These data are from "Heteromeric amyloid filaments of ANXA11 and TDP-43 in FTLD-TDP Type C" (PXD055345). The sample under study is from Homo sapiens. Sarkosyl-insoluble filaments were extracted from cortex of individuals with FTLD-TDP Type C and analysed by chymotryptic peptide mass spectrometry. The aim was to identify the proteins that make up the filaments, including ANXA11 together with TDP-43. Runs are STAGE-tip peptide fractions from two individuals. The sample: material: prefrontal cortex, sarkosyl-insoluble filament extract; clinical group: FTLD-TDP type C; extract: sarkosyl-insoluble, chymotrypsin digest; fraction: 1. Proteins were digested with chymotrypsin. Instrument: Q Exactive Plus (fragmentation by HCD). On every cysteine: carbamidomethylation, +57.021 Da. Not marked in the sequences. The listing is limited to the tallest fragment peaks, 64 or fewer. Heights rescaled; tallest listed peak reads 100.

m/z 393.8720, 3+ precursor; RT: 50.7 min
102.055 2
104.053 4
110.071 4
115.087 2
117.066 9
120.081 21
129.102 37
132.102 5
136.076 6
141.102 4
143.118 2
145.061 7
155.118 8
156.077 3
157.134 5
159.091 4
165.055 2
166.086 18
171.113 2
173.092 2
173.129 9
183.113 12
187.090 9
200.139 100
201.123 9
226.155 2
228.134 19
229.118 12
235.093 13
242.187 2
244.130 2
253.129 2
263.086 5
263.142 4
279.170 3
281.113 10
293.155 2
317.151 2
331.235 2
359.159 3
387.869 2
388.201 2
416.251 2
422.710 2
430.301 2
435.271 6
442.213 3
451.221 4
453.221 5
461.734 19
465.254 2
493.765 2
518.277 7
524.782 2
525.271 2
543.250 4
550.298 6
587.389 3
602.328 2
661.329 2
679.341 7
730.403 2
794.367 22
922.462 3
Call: GSLKDEDRIF, probability 99%
Elemental formula: C51H82N14O18
Calculated mass: 1178.5932 Da
From protein: NADH dehydrogenase [ubiquinone] flavoprotein 1, mitochondrial (NDUFV1, P49821)
Residues: 33-42
Protein's organism: Homo sapiens
Residues the ladder does not order: G1-S2
What each peak is:
102.055 2 E immonium
104.053 4 n/a
110.071 4 n/a
115.087 2 n/a
117.066 9 a2
120.081 21 F immonium
129.102 37 n/a
132.102 5 n/a
136.076 6 n/a
141.102 4 n/a
143.118 2 n/a
145.061 7 b2
155.118 8 n/a
156.077 3 n/a
157.134 5 n/a
159.091 4 n/a
165.055 2 n/a
166.086 18 y1
171.113 2 n/a
173.092 2 n/a
173.129 9 n/a
183.113 12 n/a
187.090 9 n/a
200.139 100 n/a
201.123 9 n/a
226.155 2 n/a
228.134 19 n/a
229.118 12 n/a
235.093 13 n/a
242.187 2 n/a
244.130 2 n/a
253.129 2 n/a
263.086 5 n/a
263.142 4 n/a
279.170 3 y2
281.113 10 n/a
293.155 2 n/a
317.151 2 n/a
331.235 2 n/a
359.159 3 n/a
387.869 2 p-H2O+++
388.201 2 p-H2O+++ M+1
416.251 2 n/a
422.710 2 n/a
430.301 2 n/a
435.271 6 y3
442.213 3 b8-H2O++
451.221 4 b8++
453.221 5 y7-NH3++
461.734 19 y7++
465.254 2 n/a
493.765 2 n/a
518.277 7 y8++
524.782 2 n/a
525.271 2 n/a
543.250 4 n/a
550.298 6 y4
587.389 3 n/a
602.328 2 n/a
661.329 2 y5-H2O
679.341 7 y5
730.403 2 n/a
794.367 22 y6
922.462 3 y7